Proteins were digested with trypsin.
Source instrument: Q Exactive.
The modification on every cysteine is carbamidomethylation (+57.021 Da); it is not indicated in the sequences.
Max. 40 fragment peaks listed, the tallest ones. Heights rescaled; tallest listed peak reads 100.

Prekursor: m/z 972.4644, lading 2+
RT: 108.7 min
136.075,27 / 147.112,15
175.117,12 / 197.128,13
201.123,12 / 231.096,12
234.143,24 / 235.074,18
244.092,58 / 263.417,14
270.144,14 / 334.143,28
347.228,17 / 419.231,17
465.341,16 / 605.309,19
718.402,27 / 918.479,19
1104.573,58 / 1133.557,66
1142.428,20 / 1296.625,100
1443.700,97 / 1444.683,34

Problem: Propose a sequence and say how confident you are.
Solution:
1. GSDQLFYTNAEEELISK 99%

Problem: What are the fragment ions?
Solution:
immonium Y	136.075
y1	147.112
internal IS	201.123
y2	234.143
internal DQ	244.092
y3	347.228
y6	718.402
y8	918.479
y10	1133.557
y11	1296.625
y12	1443.700

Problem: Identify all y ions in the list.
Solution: y1, y2, y3, y6, y8, y10, y11 and y12.